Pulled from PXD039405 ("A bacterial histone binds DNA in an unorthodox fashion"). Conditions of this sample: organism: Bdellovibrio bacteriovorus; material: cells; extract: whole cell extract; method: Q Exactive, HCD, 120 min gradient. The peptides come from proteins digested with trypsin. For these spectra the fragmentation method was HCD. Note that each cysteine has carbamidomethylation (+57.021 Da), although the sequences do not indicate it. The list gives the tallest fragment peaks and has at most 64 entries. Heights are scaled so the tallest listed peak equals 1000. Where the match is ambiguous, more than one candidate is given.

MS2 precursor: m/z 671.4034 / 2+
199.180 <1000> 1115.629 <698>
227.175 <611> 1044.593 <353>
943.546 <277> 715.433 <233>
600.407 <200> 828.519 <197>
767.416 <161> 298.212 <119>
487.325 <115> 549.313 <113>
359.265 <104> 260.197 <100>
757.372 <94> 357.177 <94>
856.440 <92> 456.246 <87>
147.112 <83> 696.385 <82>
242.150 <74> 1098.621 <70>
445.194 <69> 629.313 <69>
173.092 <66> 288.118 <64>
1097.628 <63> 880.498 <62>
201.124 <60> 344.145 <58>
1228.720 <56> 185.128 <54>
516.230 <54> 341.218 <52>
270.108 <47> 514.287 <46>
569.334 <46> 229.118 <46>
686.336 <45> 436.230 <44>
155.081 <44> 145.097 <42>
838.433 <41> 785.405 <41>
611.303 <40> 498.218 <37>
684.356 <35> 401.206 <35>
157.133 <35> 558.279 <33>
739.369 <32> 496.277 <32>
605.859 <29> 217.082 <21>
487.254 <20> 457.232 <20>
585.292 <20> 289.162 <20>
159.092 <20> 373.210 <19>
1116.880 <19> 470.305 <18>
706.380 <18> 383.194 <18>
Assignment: LLATDIDLQVLK (confident)
Chemical formula: C61H108N14O19; Monoisotopic mass: 1340.7915 Da; Precursor mass error: +0.5 ppm; Neutral mass: 1340.792 Da; Residues whose order the peaks leave open: none
Ion assignments:
199.180,a2
1115.629,y10
227.175,b2
1044.593,y9
943.546,y8
715.433,y6
600.407,y5
828.519,y7
298.212,b3
487.325,y4
549.313,y10-H2O^2
359.265,y3
260.197,y2
357.177,int DLQ
456.246,int DLQV
147.112,y1
242.150,int LQ
445.194,int TDID
173.092,int AT
288.118,int ATD
1097.628,y10-H2O
201.124,int DI-CO
344.145,int DID
1228.720,y11
185.128,int LA
341.218,int LQV
270.108,int ATD-H2O
514.287,b5
229.118,int DI
155.081,int AT-H2O
145.097,int AT-CO
401.206,int LATD
157.133,int LA-CO
496.277,b5-H2O
605.859,y11-H2O^2
217.082,int TD
457.232,int DIDL